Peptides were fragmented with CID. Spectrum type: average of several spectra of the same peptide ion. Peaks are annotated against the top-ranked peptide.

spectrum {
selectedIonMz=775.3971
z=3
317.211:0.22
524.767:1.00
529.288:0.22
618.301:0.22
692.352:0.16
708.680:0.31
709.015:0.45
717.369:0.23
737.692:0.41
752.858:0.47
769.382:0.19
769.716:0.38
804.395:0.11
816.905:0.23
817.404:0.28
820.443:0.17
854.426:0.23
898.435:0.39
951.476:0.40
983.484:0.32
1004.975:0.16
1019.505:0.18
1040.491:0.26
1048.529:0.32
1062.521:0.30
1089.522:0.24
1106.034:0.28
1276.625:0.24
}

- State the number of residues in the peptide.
  Its length is 22 residues.

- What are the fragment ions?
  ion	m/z
y3	317.211
y6	618.301
y7	717.369
y8	854.426
y9	951.476
y10	1048.529
y10²⁺	524.767
y14²⁺	752.858
y15²⁺	816.905
y16²⁺	898.435
y18²⁺	983.484
y20²⁺	1062.521
y20³⁺	708.680
y21²⁺	1106.034
y21³⁺	737.692
b6	529.288
b7	692.352
b8	820.443
b12	1276.625
b15²⁺	804.395
b21²⁺	1089.522
prec-H2O³⁺	769.382
prec-NH3³⁺	769.716
y20³⁺ isotope	709.015
y15²⁺ isotope	817.404

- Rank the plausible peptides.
  ISSAGIYKPTEEPPHVEGDAVK [99%]